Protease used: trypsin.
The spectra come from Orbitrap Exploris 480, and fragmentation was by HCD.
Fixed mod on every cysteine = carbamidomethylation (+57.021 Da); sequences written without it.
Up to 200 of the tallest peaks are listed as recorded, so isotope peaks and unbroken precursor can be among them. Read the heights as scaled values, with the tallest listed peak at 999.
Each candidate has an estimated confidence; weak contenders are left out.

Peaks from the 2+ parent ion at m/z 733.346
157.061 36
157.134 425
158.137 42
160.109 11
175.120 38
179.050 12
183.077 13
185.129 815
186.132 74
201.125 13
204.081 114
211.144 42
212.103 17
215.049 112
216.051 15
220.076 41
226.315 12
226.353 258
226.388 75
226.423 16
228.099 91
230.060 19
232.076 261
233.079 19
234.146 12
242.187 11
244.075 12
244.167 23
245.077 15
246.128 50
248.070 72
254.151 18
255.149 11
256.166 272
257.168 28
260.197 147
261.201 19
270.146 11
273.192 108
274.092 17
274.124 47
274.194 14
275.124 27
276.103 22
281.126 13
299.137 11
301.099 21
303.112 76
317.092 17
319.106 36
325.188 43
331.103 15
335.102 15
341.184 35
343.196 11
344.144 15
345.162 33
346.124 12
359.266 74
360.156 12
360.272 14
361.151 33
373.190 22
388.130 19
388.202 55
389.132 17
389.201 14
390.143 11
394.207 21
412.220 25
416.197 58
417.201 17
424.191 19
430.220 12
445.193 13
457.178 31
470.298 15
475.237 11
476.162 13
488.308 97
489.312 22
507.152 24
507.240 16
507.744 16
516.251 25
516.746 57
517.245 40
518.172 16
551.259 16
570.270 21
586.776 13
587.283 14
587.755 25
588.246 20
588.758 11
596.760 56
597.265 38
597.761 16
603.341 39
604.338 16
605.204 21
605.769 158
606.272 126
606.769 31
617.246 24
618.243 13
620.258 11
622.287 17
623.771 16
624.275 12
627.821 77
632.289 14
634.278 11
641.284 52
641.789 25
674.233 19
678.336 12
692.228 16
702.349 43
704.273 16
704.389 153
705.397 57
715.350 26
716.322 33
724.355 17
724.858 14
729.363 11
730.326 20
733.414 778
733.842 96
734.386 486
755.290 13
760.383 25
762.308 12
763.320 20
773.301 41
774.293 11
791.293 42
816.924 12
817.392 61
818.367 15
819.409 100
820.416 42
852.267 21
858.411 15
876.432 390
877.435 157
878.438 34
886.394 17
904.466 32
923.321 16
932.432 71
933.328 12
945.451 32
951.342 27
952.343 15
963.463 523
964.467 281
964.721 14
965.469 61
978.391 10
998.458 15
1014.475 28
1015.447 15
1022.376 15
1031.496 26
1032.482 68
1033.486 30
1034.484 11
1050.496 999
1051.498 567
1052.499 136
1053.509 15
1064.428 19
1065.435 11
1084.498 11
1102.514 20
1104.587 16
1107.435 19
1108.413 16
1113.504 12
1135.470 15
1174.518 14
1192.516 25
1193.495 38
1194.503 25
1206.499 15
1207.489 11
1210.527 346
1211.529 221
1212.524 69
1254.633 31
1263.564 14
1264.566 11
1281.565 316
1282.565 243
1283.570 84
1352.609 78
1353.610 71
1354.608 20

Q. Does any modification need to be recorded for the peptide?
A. Modifications to report: none.

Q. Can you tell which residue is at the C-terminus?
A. Lysine (K).

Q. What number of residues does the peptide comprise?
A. The peptide has 14 residues.

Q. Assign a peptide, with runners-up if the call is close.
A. LAACSSGDTDEVLK
Confidence in the match: 99%

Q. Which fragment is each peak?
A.
ion	m/z
y10	1050.496
b2	185.129
y10 M+1	1051.498
y9	963.463
a2	157.134
y8	876.432
y11	1210.527
y12	1281.565
y9 M+1	964.467
b3	256.166
internal AC	232.076
y12 M+1	1282.565
y11 M+1	1211.529
y11^2	605.769
y8 M+1	877.435
y6	704.389
y2	260.197
y10 M+2	1052.499
y11^2 M+1	606.272
internal AC-CO	204.081
y7	819.409
y4	488.308
y12 M+2	1283.570
y13	1352.609
internal AAC	303.112
b2 M+1	186.132
y3	359.266
internal CS	248.070
y13 M+1	1353.610
y11 M+2	1212.524
y10-H2O	1032.482
y9 M+2	965.469
b4	416.197
y6 M+1	705.397
y10-H2O^2	516.746
y11-H2O^2	596.760
a4	388.202
y12^2	641.284
y7 M+1	820.416
a2 M+1	158.137
internal CS-CO	220.076
y10-H2O^2 M+1	517.245
y5	603.341
y11-H2O^2 M+1	597.265
y11-NH3	1193.495
internal ACS	319.106
y8 M+2	878.438
y9-H2O	945.451
y11^2 M+2	606.769
y10-H2O M+1	1033.486
b3 M+1	257.168
y12^2 M+1	641.789
y11-H2O	1192.516
y11-NH3 M+1	1194.503
y4 M+1	489.312
internal ACS-H2O	301.099
y13 M+2	1354.608
internal CS-H2O	230.060
internal AC M+1	233.079
b11	1107.435
y2 M+1	261.201
internal CSS-H2O	317.092
internal GDTD	389.132
b4 M+1	417.201
y11-H2O^2 M+2	597.761
internal CSS	335.102
internal DE	245.077
b12	1206.499
y4-H2O	470.298
internal DEV	344.144
y10 M+3	1053.509
y12-H2O	1263.564
y3 M+1	360.272
internal TDEV	445.193
internal TDE	346.124
b8	762.308
y10-H2O M+2	1034.484
internal AACS	390.143
y12-H2O M+1	1264.566
y2-H2O	242.187
b10	978.391

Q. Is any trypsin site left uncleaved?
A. Missed sites: 0.

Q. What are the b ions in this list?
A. b2, b3, b4, b8, b10, b11 and b12.

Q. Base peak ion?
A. Assignment for m/z 1050.496: y10, i.e. the last 10 residues (SSGDTDEVLK), charge 1+.